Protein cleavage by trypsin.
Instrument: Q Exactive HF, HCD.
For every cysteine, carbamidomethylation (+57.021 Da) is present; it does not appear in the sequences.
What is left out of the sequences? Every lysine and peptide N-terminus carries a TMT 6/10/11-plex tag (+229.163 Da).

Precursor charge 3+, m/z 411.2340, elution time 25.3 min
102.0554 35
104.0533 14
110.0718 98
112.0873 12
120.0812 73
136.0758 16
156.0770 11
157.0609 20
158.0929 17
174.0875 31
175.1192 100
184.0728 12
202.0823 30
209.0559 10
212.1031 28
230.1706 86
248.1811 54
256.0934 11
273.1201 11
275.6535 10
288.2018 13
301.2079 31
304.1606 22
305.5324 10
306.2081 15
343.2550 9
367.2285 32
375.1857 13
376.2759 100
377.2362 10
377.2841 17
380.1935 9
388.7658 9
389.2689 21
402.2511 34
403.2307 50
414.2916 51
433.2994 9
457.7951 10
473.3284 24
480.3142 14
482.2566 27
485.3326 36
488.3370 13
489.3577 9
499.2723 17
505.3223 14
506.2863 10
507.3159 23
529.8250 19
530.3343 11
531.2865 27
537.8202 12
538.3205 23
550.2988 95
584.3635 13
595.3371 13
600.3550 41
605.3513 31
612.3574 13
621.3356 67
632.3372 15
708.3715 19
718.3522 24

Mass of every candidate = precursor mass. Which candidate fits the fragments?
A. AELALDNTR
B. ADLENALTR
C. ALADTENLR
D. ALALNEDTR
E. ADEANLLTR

Candidate C. The b and y ion matches total 2 for A, 2 for B, 9 for C, 4 for D and 2 for E.

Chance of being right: 0.99
Fragment annotation: y1 = 175.1192, y2 = 288.2018, y3 = 402.2511, y4 = 531.2865, y5 = 632.3372, b1 = 301.2079, b2 = 414.2916, b3 = 485.3326, b4 = 600.3550, y1-NH3 = 158.0929, imm. E = 102.0554, imm. R-NH3 = 112.0873, cleaved tag = 230.1706